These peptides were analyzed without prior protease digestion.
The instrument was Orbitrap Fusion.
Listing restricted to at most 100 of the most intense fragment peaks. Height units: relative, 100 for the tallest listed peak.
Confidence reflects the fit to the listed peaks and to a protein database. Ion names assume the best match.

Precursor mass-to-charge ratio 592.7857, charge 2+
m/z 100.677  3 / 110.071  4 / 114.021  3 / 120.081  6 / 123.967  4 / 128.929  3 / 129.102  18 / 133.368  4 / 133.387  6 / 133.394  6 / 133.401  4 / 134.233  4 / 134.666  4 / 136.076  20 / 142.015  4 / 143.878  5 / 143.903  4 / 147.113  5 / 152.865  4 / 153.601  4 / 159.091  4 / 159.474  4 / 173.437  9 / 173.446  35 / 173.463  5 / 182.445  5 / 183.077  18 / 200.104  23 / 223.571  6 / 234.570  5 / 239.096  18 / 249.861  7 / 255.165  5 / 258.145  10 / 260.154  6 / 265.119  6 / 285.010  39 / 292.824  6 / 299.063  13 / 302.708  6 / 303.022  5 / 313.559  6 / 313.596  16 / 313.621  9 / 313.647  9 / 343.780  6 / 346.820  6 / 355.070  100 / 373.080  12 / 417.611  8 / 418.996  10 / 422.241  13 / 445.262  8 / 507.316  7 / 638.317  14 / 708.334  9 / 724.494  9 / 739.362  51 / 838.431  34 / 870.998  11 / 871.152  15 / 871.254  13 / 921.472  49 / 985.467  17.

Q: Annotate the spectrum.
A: [(147.11, "y1 +K"), (422.24, "y3 +FQ"), (638.32, "y5 +TD"), (739.36, "y6 +T"), (838.43, "y7 +V"), (985.47, "y8 +M[Oxidation]"), (200.10, "b2 +AQ"), (129.10, "y1-H2O"), (258.15, "y2-NH3"), (921.47, "y8-CH4SO"), (183.08, "b2-NH3"), (120.08, "immonium F")]

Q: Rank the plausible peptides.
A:
* AQM[Oxidation]VTTDFQK (prob. 0.99)

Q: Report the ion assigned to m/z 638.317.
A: The annotation at m/z 638.317 is y5, which stands for the last 5 residues (TDFQK), charge 1+.

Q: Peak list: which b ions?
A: b2.